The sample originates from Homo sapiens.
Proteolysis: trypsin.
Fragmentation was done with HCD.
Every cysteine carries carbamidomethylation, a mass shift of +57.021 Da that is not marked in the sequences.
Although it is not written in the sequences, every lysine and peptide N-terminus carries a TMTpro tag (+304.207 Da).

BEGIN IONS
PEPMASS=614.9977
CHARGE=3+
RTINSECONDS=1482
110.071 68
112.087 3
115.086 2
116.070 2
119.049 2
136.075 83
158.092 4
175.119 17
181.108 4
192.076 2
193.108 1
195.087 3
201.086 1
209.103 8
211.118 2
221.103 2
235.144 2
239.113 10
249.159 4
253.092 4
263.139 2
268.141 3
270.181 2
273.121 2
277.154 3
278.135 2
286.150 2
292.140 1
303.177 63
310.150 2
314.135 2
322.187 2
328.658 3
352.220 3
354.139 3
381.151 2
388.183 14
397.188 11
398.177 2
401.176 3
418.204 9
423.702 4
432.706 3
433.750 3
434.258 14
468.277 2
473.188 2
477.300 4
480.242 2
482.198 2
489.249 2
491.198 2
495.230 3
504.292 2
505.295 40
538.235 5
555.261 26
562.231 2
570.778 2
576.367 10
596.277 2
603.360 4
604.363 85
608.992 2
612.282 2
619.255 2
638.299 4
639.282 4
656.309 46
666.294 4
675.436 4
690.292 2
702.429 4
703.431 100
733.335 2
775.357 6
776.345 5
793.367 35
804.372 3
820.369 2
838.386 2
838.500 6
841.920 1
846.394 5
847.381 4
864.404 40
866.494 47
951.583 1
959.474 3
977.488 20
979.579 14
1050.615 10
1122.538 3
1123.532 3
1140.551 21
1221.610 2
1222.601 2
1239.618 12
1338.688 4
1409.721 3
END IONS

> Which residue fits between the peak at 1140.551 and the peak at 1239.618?
The two peaks differ by 99.067; this matches valine (V), residue mass 99.068.

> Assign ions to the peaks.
[(175.12, "y1 +R"), (303.18, "y3 +GA"), (418.20, "y4 +D"), (555.26, "y5 +H"), (278.14, "y5^2"), (656.31, "y6 +T"), (328.66, "y6^2"), (793.37, "y7 +H"), (397.19, "y7^2"), (864.40, "y8 +A"), (432.71, "y8^2"), (977.49, "y9 +L"), (489.25, "y9^2"), (1140.55, "y10 +Y"), (570.78, "y10^2"), (1239.62, "y11 +V"), (1338.69, "y12 +V"), (1409.72, "y13 +A"), (434.26, "b1 +E"), (505.30, "b2 +A"), (604.36, "b3 +V"), (703.43, "b4 +V"), (866.49, "b5 +Y"), (979.58, "b6 +L"), (1050.62, "b7 +A"), (158.09, "y1-NH3"), (286.15, "y3-NH3"), (401.18, "y4-NH3"), (538.24, "y5-NH3"), (638.30, "y6-H2O"), (639.28, "y6-NH3"), (775.36, "y7-H2O"), (776.35, "y7-NH3"), (388.18, "y7-H2O^2"), (846.39, "y8-H2O"), (847.38, "y8-NH3"), (423.70, "y8-H2O^2"), (959.47, "y9-H2O"), (480.24, "y9-H2O^2"), (1122.54, "y10-H2O"), (1123.53, "y10-NH3"), (1221.61, "y11-H2O"), (1222.60, "y11-NH3"), (477.30, "a2"), (576.37, "a3"), (675.44, "a4"), (838.50, "a5"), (951.58, "a6"), (608.99, "parent-H2O^3"), (181.11, "int. AH-CO"), (209.10, "int. AH"), (211.12, "int. HT-CO"), (221.10, "int. HT-H2O"), (235.14, "int. VY-CO"), (239.11, "int. HT"), (249.16, "int. YL-CO"), (253.09, "int. HD"), (263.14, "int. VY"), (270.18, "int. AVV"), (277.15, "int. YL"), (292.14, "int. AHT-H2O"), (310.15, "int. AHT"), (322.19, "int. LAH"), (354.14, "int. THD"), (381.15, "int. HDGA"), (491.20, "int. HTHD"), (110.07, "imm H"), (112.09, "imm R-NH3"), (136.08, "imm Y")]

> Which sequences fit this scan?
EAVVYLAHTHDGAR
Conf.: near certain
Competing matches: none close

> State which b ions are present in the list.
b1, b2, b3, b4, b5, b6 and b7.

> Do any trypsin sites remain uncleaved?
None.

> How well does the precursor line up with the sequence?
The error is +0.2 ppm relative to the theoretical m/z of 614.9976.